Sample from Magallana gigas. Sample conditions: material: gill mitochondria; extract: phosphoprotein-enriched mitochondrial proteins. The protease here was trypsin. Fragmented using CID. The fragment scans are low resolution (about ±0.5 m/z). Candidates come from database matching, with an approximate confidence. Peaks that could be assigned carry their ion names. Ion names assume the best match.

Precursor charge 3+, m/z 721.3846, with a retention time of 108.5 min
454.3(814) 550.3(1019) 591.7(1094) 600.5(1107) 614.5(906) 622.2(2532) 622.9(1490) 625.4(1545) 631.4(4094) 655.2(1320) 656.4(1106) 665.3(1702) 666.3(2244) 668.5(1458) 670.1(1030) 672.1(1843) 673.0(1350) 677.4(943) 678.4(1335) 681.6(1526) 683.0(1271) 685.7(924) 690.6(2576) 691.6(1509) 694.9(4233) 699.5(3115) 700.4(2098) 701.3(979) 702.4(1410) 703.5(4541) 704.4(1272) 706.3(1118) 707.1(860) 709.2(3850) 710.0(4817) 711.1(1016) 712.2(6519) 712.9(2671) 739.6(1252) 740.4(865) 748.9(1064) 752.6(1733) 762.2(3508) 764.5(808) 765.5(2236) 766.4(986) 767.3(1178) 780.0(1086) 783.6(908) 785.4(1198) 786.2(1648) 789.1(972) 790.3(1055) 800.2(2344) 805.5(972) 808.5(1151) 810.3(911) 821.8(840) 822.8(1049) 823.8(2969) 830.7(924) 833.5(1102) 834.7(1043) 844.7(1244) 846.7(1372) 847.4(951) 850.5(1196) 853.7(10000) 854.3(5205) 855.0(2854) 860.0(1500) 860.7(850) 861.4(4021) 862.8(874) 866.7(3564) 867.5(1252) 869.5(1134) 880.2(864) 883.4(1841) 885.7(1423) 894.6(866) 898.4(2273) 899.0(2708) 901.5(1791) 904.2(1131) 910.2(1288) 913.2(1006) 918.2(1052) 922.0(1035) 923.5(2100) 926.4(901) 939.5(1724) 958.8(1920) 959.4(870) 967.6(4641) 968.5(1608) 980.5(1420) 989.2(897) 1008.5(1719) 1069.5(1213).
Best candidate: no confident match
Precursor neutral mass: 2161.132 Da